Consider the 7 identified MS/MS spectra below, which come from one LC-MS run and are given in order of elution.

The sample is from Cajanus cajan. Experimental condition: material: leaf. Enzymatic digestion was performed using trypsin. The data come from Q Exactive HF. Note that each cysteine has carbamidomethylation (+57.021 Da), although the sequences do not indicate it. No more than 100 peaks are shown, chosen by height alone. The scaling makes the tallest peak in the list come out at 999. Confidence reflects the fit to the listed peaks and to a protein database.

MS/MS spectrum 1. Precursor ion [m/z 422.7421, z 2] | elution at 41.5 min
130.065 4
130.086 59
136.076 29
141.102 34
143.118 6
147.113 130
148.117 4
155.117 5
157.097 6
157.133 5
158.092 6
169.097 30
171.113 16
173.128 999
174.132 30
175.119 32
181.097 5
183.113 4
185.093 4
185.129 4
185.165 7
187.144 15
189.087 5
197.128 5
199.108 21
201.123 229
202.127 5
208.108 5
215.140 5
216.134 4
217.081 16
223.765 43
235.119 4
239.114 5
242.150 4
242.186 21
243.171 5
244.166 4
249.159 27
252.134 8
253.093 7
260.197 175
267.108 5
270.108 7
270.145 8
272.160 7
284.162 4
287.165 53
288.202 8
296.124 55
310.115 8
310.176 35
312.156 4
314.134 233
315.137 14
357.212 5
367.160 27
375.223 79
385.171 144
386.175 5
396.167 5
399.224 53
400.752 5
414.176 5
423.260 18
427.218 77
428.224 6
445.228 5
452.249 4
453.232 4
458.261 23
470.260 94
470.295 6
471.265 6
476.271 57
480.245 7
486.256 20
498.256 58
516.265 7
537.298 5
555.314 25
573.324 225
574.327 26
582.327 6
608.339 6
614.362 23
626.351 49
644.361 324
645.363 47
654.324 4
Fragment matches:
* 147.113 = y1 +K
* 260.197 = y2 +L
* 375.223 = y3 +D
* 476.271 = y4 +T
* 573.324 = y5 +P
* 287.165 = y5^2
* 644.361 = y6 +A
* 201.123 = b2 +SI
* 272.160 = b3 +A
* 470.260 = b5 +PT
* 130.086 = y1-NH3
* 242.186 = y2-H2O
* 243.171 = y2-NH3
* 357.212 = y3-H2O
* 458.261 = y4-H2O
* 555.314 = y5-H2O
* 626.351 = y6-H2O
* 183.113 = b2-H2O
* 452.249 = b5-H2O
* 173.128 = a2
* 244.166 = a3
* 141.102 = AP-CO internal
* 157.133 = IA-CO internal
* 169.097 = AP internal
* 171.113 = PT-CO internal
* 181.097 = PT-H2O internal
* 185.129 = IA internal
* 189.087 = TD-CO internal
* 199.108 = PT internal
* 217.081 = TD internal
* 252.134 = APT-H2O internal
* 270.145 = APT internal
* 296.124 = PTD-H2O internal
* 314.134 = PTD internal
* 385.171 = APTD internal
* 427.218 = PTDL internal
* 148.117 = y1 13C
* 174.132 = a2 13C
* 202.127 = b2 13C
* 315.137 = PTD internal 13C
* 386.175 = APTD internal 13C
* 428.224 = PTDL internal 13C
* 471.265 = b5 13C
* 574.327 = y5 13C
* 645.363 = y6 13C
Peptide call: SIAPTDLK
Chance of being right: 0.99

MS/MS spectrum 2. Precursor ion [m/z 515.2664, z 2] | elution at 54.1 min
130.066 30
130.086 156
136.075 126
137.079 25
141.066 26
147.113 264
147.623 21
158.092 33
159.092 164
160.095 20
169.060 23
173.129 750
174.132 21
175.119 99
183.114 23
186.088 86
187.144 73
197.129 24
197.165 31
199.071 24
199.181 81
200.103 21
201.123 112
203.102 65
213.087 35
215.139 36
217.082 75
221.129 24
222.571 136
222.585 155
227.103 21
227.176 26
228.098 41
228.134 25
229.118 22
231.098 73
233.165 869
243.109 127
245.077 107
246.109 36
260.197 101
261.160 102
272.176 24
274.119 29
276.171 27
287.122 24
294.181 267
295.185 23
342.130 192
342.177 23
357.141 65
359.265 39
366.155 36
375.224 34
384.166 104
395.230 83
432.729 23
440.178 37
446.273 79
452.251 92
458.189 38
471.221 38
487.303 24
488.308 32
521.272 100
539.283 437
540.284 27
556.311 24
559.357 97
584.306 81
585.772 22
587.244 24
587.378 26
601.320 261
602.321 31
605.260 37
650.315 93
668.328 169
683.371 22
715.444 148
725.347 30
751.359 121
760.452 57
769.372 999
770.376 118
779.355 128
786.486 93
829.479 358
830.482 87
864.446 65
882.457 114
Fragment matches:
* 147.113 = y1 +K
* 294.181 = y2 +F
* 395.230 = y3 +T
* 452.251 = y4 +G
* 539.283 = y5 +S
* 668.328 = y6 +E
* 769.372 = y7 +T
* 882.457 = y8 +L
* 261.160 = b2 +FL
* 130.086 = y1-NH3
* 276.171 = y2-H2O
* 521.272 = y5-H2O
* 650.315 = y6-H2O
* 751.359 = y7-H2O
* 864.446 = y8-H2O
* 432.729 = y8-H2O^2
* 233.165 = a2
* 187.144 = LT-CO internal
* 197.129 = LT-H2O internal
* 199.071 = ES-H2O internal
* 203.102 = TE-CO internal
* 213.087 = TE-H2O internal
* 215.139 = LT internal
* 217.082 = ES internal
* 228.098 = SGT-H2O internal
* 231.098 = TE internal
* 246.109 = SGT internal
* 295.185 = y2 13C
* 540.284 = y5 13C
* 770.376 = y7 13C
Peptide call: FLTESGTFK
Chance of being right: 0.99
Probably mixed in: SLGGQVELVK (2+, m/z 515.30): b2 201.123, y3 359.265, y4 488.308, y5 587.378, y8 829.479

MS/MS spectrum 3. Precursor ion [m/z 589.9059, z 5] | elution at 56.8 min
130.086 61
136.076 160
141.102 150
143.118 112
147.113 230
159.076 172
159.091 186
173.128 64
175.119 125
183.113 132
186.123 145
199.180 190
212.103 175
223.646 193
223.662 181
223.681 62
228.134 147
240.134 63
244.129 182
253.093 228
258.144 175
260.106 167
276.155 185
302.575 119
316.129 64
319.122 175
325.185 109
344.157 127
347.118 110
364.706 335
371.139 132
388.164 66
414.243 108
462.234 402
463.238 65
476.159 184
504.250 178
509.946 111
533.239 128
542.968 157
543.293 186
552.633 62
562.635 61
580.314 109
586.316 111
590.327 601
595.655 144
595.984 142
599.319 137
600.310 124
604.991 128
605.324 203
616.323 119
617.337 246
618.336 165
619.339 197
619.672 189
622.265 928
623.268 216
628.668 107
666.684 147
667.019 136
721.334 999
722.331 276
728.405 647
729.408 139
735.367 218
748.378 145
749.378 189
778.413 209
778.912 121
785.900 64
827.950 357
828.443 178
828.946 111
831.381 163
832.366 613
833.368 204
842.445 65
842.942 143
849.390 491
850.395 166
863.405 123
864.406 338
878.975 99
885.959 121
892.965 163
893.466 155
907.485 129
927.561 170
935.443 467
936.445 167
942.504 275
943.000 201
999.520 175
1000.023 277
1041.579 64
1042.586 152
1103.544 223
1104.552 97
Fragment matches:
* 147.113 = y1 +K
* 276.155 = y2 +E
* 462.234 = y3 +W
* 622.265 = y4 +C
* 721.334 = y5 +V
* 849.390 = y6 +Q
* 414.243 = b3 +RKE
* 543.293 = b4 +E
* 600.310 = b5 +G
* 728.405 = b6 +K
* 364.706 = b6^2
* 1103.544 = b9 +PYD
* 616.323 = b10^2 +K
* 778.413 = b13^2 +PNI
* 827.950 = b14^2 +V
* 604.991 = b16^3 +TG
* 942.504 = b17^2 +A
* 628.668 = b17^3
* 999.520 = b18^2 +N
* 666.684 = b18^3
* 130.086 = y1-NH3
* 258.144 = y2-H2O
* 831.381 = y6-H2O
* 832.366 = y6-NH3
* 159.076 = TG internal
* 186.123 = GK internal
* 212.103 = PN internal
* 228.134 = NI internal
* 244.129 = DK internal
* 260.106 = VC internal
* 316.129 = WE internal
* 319.122 = CW-CO internal
* 325.185 = PNI internal
* 344.157 = TGAN internal
* 347.118 = CW internal
* 388.164 = QVC internal
* 476.159 = CWE internal
* 136.076 = imm Y
* 159.091 = imm W
* 463.238 = y3 13C
* 605.324 = b16^3 13C
* 623.268 = y4 13C
* 667.019 = b18^3 13C
* 722.331 = y5 13C
* 729.408 = b6 13C
* 778.912 = b13^2 13C
* 833.368 = y6-NH3 13C
* 850.395 = y6 13C
* 943.000 = b17^2 13C
* 1000.023 = b18^2 13C
* 1104.552 = b9 13C
Peptide call: RKEEGKPYDKPNIVTGANVQVCWEK
Chance of being right: 0.99

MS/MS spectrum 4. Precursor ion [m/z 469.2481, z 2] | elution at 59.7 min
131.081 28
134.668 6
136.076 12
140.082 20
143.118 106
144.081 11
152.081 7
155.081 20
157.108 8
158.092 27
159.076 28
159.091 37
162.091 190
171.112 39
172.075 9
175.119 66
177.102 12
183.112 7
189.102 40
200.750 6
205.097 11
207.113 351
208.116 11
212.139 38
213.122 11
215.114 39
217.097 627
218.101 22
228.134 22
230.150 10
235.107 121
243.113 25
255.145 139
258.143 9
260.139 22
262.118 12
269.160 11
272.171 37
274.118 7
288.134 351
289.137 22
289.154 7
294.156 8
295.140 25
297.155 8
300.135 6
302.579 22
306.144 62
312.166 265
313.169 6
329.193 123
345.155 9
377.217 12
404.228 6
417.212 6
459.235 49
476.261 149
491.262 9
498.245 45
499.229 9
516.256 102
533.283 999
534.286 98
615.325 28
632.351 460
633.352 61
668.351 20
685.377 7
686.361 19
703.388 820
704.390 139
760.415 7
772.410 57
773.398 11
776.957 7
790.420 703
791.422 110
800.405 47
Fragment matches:
* 175.119 = y1 +R
* 272.171 = y2 +P
* 329.193 = y3 +G
* 476.261 = y4 +F
* 533.283 = y5 +G
* 632.351 = y6 +V
* 703.388 = y7 +A
* 790.420 = y8 +S
* 235.107 = b2 +FS
* 306.144 = b3 +A
* 157.108 = y1-H2O
* 158.092 = y1-NH3
* 255.145 = y2-NH3
* 312.166 = y3-NH3
* 459.235 = y4-NH3
* 516.256 = y5-NH3
* 615.325 = y6-NH3
* 686.361 = y7-NH3
* 772.410 = y8-H2O
* 773.398 = y8-NH3
* 217.097 = b2-H2O
* 288.134 = b3-H2O
* 207.113 = a2
* 131.081 = SA-CO internal
* 143.118 = AV-CO internal
* 155.081 = GP internal
* 159.076 = SA internal
* 171.112 = AV internal
* 177.102 = GF-CO internal
* 205.097 = GF internal
* 228.134 = AVG internal
* 258.143 = SAV internal
* 262.118 = GFG internal
* 208.116 = a2 13C
* 218.101 = b2-H2O 13C
* 289.137 = b3-H2O 13C
* 313.169 = y3-NH3 13C
* 534.286 = y5 13C
* 633.352 = y6 13C
* 704.390 = y7 13C
* 791.422 = y8 13C
Peptide call: FSAVGFGPR
Chance of being right: 0.99

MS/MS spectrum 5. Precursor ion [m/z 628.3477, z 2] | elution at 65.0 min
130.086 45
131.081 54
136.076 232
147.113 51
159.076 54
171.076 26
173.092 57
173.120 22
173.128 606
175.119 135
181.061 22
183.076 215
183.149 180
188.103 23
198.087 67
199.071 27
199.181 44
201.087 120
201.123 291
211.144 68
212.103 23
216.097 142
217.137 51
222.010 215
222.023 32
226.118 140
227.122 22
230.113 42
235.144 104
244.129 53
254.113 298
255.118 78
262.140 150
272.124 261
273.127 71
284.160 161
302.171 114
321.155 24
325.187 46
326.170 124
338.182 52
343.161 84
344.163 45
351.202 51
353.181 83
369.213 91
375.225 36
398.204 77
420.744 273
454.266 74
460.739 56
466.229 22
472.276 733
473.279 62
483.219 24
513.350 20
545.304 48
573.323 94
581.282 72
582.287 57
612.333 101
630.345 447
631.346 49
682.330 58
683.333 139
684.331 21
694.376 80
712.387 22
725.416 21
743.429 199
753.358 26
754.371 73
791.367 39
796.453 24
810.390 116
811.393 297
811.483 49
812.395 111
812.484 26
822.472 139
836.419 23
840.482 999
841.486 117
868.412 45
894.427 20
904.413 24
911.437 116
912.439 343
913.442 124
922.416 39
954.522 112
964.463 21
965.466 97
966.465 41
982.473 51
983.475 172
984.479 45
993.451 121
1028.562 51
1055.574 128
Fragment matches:
* 147.113 = y1 +K
* 262.140 = y2 +D
* 375.225 = y3 +L
* 472.276 = y4 +P
* 573.323 = y5 +T
* 630.345 = y6 +G
* 743.429 = y7 +I
* 840.482 = y8 +P
* 420.744 = y8^2
* 954.522 = y9 +N
* 1055.574 = y10 +T
* 201.123 = b2 +SL
* 302.171 = b3 +T
* 130.086 = y1-NH3
* 244.129 = y2-H2O
* 454.266 = y4-H2O
* 612.333 = y6-H2O
* 725.416 = y7-H2O
* 822.472 = y8-H2O
* 284.160 = b3-H2O
* 398.204 = b4-H2O
* 173.128 = a2
* 131.081 = GT-CO internal
* 159.076 = GT internal
* 183.149 = PI-CO internal
* 188.103 = TN-CO internal
* 198.087 = TN-H2O internal
* 211.144 = PI internal
* 212.103 = NP internal
* 216.097 = TN internal
* 325.187 = NPI internal
* 326.170 = PLD internal
* 369.213 = PIGT internal
* 473.279 = y4 13C
* 631.346 = y6 13C
* 841.486 = y8 13C
Peptide call: SLTNPIGTPLDK
Chance of being right: 0.99

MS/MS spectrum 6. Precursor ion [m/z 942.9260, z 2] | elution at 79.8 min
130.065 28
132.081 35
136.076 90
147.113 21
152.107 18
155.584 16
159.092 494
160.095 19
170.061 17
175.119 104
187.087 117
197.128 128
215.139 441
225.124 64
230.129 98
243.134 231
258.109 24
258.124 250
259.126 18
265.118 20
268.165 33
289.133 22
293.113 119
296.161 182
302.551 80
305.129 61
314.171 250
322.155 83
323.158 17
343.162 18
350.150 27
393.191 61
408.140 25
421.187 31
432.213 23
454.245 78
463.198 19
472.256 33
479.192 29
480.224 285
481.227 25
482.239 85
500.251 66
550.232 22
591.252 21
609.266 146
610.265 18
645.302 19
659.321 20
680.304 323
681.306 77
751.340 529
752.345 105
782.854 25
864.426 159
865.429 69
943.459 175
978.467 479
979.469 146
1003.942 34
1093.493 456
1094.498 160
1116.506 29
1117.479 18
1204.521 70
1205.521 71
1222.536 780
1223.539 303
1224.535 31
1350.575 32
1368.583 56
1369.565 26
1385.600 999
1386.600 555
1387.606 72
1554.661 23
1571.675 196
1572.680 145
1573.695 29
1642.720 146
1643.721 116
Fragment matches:
* 175.119 = y1 +R
* 393.191 = y3 +SM
* 480.224 = y4 +S
* 609.266 = y5 +E
* 680.304 = y6 +A
* 751.340 = y7 +A
* 864.426 = y8 +L
* 978.467 = y9 +N
* 1093.493 = y10 +D
* 1222.536 = y11 +E
* 1385.600 = y12 +Y
* 1571.675 = y13 +W
* 1642.720 = y14 +A
* 243.134 = b2 +EI
* 314.171 = b3 +A
* 500.251 = b4 +W
* 289.133 = y2-NH3
* 463.198 = y4-NH3
* 591.252 = y5-H2O
* 1204.521 = y11-H2O
* 1205.521 = y11-NH3
* 1368.583 = y12-NH3
* 1554.661 = y13-NH3
* 225.124 = b2-H2O
* 296.161 = b3-H2O
* 482.239 = b4-H2O
* 645.302 = b5-H2O
* 1116.506 = b9-H2O
* 1117.479 = b9-NH3
* 215.139 = a2
* 472.256 = a4
* 230.129 = AW-CO internal
* 258.124 = AW internal
* 265.118 = YE-CO internal
* 293.113 = YE internal
* 322.155 = WY-CO internal
* 343.162 = DNL internal
* 350.150 = WY internal
* 408.140 = YED internal
* 421.187 = AWY internal
* 479.192 = WYE internal
* 550.232 = AWYE internal
* 136.076 = imm Y
* 159.092 = imm W
* 160.095 = imm W 13C
* 259.126 = AW internal 13C
* 323.158 = WY-CO internal 13C
* 481.227 = y4 13C
* 610.265 = y5 13C
* 681.306 = y6 13C
* 752.345 = y7 13C
* 865.429 = y8 13C
* 979.469 = y9 13C
* 1094.498 = y10 13C
* 1223.539 = y11 13C
* 1224.535 = y11 13C2
* 1386.600 = y12 13C
* 1387.606 = y12 13C2
* 1572.680 = y13 13C
* 1573.695 = y13 13C2
* 1643.721 = y14 13C
Peptide call: EIAWYEDNLAAESSMR
Chance of being right: 0.99

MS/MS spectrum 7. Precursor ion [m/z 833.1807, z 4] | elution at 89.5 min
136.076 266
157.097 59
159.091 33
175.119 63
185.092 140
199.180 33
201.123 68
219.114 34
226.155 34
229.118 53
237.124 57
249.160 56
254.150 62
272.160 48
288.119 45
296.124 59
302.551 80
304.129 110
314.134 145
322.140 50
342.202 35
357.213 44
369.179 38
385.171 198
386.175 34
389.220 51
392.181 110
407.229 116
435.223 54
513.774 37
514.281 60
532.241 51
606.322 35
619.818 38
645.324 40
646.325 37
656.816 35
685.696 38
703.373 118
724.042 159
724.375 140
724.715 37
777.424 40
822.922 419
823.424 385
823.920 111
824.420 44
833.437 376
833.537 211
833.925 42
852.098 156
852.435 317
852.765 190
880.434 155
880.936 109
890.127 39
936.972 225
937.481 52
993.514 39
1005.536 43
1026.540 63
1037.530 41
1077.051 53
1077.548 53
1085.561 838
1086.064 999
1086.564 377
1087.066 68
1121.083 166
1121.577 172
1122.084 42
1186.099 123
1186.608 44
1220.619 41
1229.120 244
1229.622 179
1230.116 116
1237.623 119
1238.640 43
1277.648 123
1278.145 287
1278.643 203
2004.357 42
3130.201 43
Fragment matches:
* 175.119 = y1 +R
* 606.322 = y6
* 703.373 = y7 +P
* 1237.623 = y12
* 822.922 = y15^2 +HNR
* 880.434 = y16^2 +D
* 936.972 = y17^2 +I
* 993.514 = y18^2 +I
* 1085.561 = y20^2 +PS
* 724.042 = y20^3
* 1121.083 = y21^2 +A
* 1229.120 = y23^2 +SE
* 1277.648 = y24^2 +P
* 852.098 = y24^3
* 272.160 = b3 +IGT
* 435.223 = b4 +Y
* 1220.619 = y12-NH3
* 1077.051 = y20-NH3^2
* 254.150 = b3-H2O
* 645.324 = b6-H2O
* 407.229 = a4
* 157.097 = PS-CO internal
* 185.092 = PS internal
* 201.123 = SI internal
* 229.118 = ID internal
* 288.119 = SEA internal
* 296.124 = PSE-H2O internal
* 304.129 = GTY-H2O internal
* 314.134 = PSE internal
* 322.140 = GTY internal
* 342.202 = IDL internal
* 385.171 = PSEA internal
* 392.181 = YID internal
* 136.076 = imm Y
* 159.091 = imm W
* 386.175 = PSEA internal 13C
* 724.375 = y20^3 13C
* 724.715 = y20^3 13C2
* 823.424 = y15^2 13C
* 823.920 = y15^2 13C2
* 824.420 = y15^2 13C3
* 852.435 = y24^3 13C
* 852.765 = y24^3 13C2
* 880.936 = y16^2 13C
* 937.481 = y17^2 13C
* 1077.548 = y20-NH3^2 13C
* 1086.064 = y20^2 13C
* 1086.564 = y20^2 13C2
* 1087.066 = y20^2 13C3
* 1121.577 = y21^2 13C
* 1122.084 = y21^2 13C2
* 1229.622 = y23^2 13C
* 1230.116 = y23^2 13C2
* 1278.145 = y24^2 13C
* 1278.643 = y24^2 13C2
Peptide call: IGTYIDLPSEAPSIIDHNRPPPGWPSSGSIR
Chance of being right: 0.90